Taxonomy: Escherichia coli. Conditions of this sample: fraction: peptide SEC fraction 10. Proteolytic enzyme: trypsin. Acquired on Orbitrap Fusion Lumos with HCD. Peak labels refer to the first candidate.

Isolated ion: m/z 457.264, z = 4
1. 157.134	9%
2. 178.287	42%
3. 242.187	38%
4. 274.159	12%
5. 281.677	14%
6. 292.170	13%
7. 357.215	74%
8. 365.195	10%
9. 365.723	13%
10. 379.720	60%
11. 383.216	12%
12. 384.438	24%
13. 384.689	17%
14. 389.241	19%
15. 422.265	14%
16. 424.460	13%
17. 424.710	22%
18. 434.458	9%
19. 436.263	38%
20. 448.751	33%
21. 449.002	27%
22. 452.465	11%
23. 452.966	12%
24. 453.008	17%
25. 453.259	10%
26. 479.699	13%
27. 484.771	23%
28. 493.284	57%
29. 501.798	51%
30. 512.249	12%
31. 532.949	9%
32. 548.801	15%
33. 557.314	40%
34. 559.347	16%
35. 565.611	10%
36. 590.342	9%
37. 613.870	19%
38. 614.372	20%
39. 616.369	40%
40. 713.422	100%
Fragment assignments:
357.22 → y7++
379.72 → b7++
389.24 → y3
436.26 → b8++
453.01 → precursor-NH3++++
453.26 → precursor-NH3++++ iso1
484.77 → b9-NH3++
493.28 → b9++
548.80 → b10-NH3++
557.31 → b10++
559.35 → y5
590.34 → b5
616.37 → y6
713.42 → y7
Sequences that fit:
1) HQKPVPALNQPGGIVE(me)K 85%
Modifications: methylation on E16; Elemental formula: C82H136N24O23; Theoretical neutral mass: 1825.0210 Da; Backbone bonds with an ion: 8 of 16; Protein match: Large ribosomal subunit protein uL24 (rplX, P60625); Taxon: Escherichia coli; Measured neutral mass: 1825.027 Da; Stretches of unproven order: H1-V5, P6-A7, G13-I14, V15-K17